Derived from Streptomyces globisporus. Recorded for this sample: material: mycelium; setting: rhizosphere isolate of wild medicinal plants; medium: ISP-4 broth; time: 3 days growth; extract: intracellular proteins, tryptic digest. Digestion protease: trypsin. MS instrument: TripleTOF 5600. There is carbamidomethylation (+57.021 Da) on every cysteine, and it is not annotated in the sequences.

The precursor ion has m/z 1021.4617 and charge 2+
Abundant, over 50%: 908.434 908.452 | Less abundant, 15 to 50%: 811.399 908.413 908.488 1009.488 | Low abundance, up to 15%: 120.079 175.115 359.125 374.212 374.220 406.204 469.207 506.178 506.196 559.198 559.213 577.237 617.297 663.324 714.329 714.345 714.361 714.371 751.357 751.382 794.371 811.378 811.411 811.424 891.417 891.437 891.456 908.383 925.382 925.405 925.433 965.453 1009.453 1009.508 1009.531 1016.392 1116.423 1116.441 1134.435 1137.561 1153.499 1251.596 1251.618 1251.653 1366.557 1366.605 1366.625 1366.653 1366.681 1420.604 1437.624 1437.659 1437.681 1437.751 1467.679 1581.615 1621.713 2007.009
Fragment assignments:
120.08 → imm. F
374.21 → y3
406.20 → int(PPPN)
617.30 → y5
714.35 → y6
794.37 → y7-NH3
811.41 → y7
891.44 → y8-NH3
908.45 → y8
1009.51 → y9
1016.39 → b10-NH3
1116.44 → b11-H2O
1137.56 → y10
1251.62 → y11
1366.63 → y12
1437.68 → y13
Best candidate: VDGGEFADNQTPPPNEQAR
Posterior probability: 0.99
Mods: none
Elemental formula: C85H128N26O33
Calculated mass: 2040.9137 Da
Matched intensity: 29%
Observed mass: 2040.909 Da
Residues the ladder does not order: V1-F6, N15-E16, Q17-R19